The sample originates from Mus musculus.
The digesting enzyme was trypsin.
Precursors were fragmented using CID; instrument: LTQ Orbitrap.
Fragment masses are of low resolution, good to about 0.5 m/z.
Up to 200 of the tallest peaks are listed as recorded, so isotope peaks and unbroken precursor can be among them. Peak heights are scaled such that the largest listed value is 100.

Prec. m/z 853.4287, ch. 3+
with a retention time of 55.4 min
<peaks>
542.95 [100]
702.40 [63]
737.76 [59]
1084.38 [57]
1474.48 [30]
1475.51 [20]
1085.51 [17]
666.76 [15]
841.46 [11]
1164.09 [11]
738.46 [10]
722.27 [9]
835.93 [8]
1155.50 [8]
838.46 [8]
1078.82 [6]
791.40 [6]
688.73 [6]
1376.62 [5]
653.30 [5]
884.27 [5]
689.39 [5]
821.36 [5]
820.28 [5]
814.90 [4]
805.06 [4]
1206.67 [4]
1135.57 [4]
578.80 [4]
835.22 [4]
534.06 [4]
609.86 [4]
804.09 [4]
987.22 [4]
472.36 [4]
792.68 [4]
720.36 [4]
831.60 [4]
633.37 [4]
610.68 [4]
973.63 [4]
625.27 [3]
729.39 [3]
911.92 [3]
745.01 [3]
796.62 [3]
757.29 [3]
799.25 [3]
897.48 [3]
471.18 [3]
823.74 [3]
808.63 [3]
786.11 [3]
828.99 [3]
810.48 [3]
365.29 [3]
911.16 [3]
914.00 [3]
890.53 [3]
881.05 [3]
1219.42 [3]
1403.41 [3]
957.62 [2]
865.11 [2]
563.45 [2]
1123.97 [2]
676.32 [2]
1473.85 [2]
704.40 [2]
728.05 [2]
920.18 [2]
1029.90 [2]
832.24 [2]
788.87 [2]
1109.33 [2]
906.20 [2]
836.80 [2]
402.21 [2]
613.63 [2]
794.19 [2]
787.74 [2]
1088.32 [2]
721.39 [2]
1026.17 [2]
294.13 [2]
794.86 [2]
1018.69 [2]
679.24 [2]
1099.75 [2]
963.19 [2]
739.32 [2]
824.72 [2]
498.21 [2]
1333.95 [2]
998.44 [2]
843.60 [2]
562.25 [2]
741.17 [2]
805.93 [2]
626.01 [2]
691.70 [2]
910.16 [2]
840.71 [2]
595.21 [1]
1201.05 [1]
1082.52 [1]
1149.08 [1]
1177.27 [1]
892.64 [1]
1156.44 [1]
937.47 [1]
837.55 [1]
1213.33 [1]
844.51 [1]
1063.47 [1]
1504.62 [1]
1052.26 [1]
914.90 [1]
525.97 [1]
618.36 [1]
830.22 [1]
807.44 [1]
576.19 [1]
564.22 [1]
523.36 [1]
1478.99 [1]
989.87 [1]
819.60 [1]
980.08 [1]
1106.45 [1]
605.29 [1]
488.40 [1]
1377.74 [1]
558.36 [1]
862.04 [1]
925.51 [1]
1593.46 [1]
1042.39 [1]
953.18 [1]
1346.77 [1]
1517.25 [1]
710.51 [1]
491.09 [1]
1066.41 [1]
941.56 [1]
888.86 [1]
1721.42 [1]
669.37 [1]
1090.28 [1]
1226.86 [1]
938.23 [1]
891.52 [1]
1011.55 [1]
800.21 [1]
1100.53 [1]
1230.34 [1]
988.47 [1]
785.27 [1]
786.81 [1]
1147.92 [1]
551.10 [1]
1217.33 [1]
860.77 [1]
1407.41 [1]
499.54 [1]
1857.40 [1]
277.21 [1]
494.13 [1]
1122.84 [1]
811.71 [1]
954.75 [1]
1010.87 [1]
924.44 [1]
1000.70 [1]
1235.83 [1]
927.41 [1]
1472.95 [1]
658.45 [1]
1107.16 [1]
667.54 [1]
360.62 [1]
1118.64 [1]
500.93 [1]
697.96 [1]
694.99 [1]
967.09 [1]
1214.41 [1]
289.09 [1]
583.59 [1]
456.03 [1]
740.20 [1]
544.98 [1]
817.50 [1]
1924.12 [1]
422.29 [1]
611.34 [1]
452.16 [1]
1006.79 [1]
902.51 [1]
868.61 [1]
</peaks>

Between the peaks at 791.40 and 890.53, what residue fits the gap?
Measured gap 99.13 versus residue mass 99.07: a match to valine (V).

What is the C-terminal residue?
R, that is, arginine.

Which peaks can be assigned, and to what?
633.37  y6
720.36  y7 +S
791.40  y8 +A
890.53  y9 +V
987.22  y10 +P
1084.38  y11 +P
542.95  y11^2+
1155.50  y12 +A
799.25  b8
1219.42  b12
666.76  b13^2+ +L
1403.41  b14 +A
702.40  b14^2+
1474.48  b15 +A
737.76  b15^2+
884.27  b18^2+ +PPV
1078.82  b22^2+
1135.57  b23^2+ +L
1164.09  b24^2+ +G
653.30  b14-H3PO4^2+
1376.62  b15-H3PO4
688.73  b15-H3PO4^2+
1473.85  b16-H3PO4
835.93  b18-H3PO4^2+
1029.90  b22-H3PO4^2+
721.39  y7 iso1
800.21  b8 iso1
891.52  y9 iso1
1085.51  y11 iso1
1156.44  y12 iso1
1377.74  b15-H3PO4 iso1
1475.51  b15 iso1

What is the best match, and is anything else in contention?
GPPPGS(ph)PEPPILLAAPPVASAC(cam)LGGR
Posterior probability: 98%

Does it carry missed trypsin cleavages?
It has none.

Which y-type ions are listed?
y6, y7, y8, y9, y10, y11 and y12.

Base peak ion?
m/z 542.95 is assigned as y11^2+, that is, the last 11 residues (PPVASACLGGR), charge 2+.

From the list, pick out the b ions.
b8, b12, b13, b14, b15, b18, b22, b23 and b24.